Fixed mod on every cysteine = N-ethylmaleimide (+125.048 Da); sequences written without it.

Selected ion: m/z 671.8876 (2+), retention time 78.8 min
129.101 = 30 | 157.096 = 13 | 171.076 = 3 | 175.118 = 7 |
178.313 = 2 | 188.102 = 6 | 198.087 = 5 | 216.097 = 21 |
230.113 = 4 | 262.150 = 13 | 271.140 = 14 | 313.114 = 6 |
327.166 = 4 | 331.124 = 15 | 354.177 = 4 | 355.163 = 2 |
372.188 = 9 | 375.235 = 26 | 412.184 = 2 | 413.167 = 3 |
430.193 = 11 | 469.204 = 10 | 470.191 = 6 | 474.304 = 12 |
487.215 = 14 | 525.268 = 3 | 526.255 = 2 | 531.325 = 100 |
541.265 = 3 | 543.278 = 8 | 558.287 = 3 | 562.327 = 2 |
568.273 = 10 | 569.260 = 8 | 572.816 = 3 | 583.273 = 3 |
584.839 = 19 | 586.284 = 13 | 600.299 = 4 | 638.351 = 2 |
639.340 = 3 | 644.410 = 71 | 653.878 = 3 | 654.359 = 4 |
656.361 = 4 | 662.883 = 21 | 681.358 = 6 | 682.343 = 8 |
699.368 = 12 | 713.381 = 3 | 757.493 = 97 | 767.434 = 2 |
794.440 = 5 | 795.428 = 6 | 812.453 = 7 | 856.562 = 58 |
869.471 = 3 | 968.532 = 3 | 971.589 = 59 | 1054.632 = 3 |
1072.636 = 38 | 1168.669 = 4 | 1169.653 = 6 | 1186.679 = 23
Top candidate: GVNTDVLIGVLSR
Reliability: 99%
Also possible: n/a
Modifications: none
Chemical formula: C58H103N17O19
Monoisotopic mass: 1341.7616 Da
Error: -0.7 ppm
Backbone bonds with an ion: 11 of 12
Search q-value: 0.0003
Stretches of unproven order: G1-V2
Peak assignments: {"y1": 175.12, "y2": 262.15, "y3": 375.24, "y4": 474.30, "y5": 531.33, "y6": 644.41, "y7": 757.49, "y8": 856.56, "y9": 971.59, "y10": 1072.64, "y11": 1186.68, "b2": 157.10, "b3": 271.14, "b4": 372.19, "b5": 487.22, "b6": 586.28, "b7": 699.37, "b8": 812.45, "b9": 869.47, "y10-18": 1054.63, "y11-17": 1169.65, "y11-18^2": 584.84, "b4-18": 354.18, "b4-17": 355.16, "b5-18": 469.20, "b5-17": 470.19, "b6-18": 568.27, "b6-17": 569.26, "b7-18": 681.36, "b7-17": 682.34, "b8-18": 794.44, "b8-17": 795.43, "a2": 129.10, "a6": 558.29, "parent-18^2": 662.88, "int. NT-28": 188.10, "int. NT-18": 198.09, "int. NT": 216.10, "int. NTD-18": 313.11, "int. NTD": 331.12, "int. VNTD": 430.19}

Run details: Organisms in this study: Yarrowia lipolytica and Rhodotorula toruloides. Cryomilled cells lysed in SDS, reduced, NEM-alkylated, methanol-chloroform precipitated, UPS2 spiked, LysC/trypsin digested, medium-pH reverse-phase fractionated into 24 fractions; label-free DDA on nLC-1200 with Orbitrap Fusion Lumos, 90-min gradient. Sample conditions: strain: IFO0880; material: cells; method: label-free data-dependent acquisition, Orbitrap Fusion Lumos. Enzymatic digestion was performed using trypsin. Fragmentation: HCD.